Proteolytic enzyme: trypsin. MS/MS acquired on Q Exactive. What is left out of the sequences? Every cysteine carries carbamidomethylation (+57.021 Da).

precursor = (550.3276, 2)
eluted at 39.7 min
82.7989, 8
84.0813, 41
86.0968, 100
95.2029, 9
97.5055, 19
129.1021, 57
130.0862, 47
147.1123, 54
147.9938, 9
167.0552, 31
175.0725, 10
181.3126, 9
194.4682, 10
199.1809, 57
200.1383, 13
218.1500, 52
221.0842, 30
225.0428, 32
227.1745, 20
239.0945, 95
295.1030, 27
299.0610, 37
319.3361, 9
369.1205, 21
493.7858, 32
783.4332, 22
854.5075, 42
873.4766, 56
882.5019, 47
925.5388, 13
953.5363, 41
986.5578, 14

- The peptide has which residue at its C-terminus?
  Lysine, written K.

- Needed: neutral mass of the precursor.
  Neutral mass = 2 × (m/z − 1.00728) = 1098.641 Da.

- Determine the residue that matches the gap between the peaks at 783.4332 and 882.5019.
  A residue mass of 99.0684, that of valine (V), matches the observed gap of 99.0687.

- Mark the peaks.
  84.08 imm(K-NH3) | 86.10 imm(L/I) | 129.10 y1-H2O | 130.09 y1-NH3 | 147.11 y1 | 199.18 a2 | 200.14 y2-H2O | 218.15 y2 | 227.17 b2 | 493.79 y9 2+ | 783.43 b7 | 854.51 a8 | 873.48 y8 | 882.50 b8 | 925.54 a9 | 953.54 b9 | 986.56 y9

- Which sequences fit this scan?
  LLAEREAVAK (confidence 99%)

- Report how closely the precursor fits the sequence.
  m/z (calc) = 550.3271; error = +0.9 ppm.

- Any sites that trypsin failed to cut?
  1, located after R5.

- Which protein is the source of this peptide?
  Letm1 RBD domain-containing protein (C4B63_43g160, A0A2V2V793, Trypanosoma cruzi), residues 374 to 383 (not unique: other genes encoding it, 2).